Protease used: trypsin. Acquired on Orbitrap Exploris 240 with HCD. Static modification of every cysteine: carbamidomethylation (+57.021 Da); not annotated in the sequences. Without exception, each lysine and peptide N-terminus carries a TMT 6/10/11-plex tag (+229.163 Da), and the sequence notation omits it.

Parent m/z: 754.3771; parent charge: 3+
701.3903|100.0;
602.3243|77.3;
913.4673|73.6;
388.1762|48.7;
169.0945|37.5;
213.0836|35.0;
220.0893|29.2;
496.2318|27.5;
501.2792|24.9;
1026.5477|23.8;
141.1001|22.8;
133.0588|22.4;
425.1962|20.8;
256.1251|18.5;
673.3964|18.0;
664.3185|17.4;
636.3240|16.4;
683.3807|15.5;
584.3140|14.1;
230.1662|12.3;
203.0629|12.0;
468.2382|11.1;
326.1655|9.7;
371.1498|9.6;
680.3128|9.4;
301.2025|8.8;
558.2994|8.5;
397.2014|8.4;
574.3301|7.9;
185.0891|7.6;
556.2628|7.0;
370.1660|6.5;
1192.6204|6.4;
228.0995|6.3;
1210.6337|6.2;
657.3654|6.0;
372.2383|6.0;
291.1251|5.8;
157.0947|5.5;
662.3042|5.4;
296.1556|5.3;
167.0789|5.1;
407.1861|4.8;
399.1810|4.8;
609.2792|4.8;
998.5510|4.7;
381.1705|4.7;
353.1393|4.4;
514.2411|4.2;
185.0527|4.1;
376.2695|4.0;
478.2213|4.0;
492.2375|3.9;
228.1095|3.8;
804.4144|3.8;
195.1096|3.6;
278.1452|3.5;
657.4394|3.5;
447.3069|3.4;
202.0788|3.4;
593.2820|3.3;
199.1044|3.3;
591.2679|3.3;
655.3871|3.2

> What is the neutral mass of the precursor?
Take the m/z, subtract 1.00728, multiply what remains by 3, and you get 2260.109 Da.

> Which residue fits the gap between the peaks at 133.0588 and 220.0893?
The residue matching the gap of 87.0305 is serine (S), residue mass 87.0320.

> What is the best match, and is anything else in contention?
AAETVPDLPSPPTEAPAPASN
Est. probability: 99%
Other candidates: none in contention

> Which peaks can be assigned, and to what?
701.3903  b5
602.3243  b4
913.4673  b7
388.1762  y4
169.0945  internal AP
213.0836  internal PD
220.0893  y2
496.2318  internal PPTEA
501.2792  b3
1026.5477  b8
141.1001  internal AP-CO
133.0588  y1
425.1962  internal PPTE
256.1251  internal PAS
673.3964  a5
683.3807  b5-H2O
584.3140  b4-H2O
230.1662  whole tag
203.0629  y2-NH3
326.1655  internal PDL
371.1498  y4-NH3
301.2025  b1
574.3301  a4
185.0891  internal PS
556.2628  y6
370.1660  y4-H2O
1192.6204  b10-H2O
1210.6337  b10
372.2383  b2
291.1251  y3
157.0947  internal PS-CO
296.1556  internal PPT
167.0789  internal PS-H2O
399.1810  internal PTEA
609.2792  internal PSPPTE
998.5510  a8
195.1096  internal PP
278.1452  internal PPT-H2O
202.0788  y2-H2O
593.2820  internal PPTEAP
199.1044  internal PT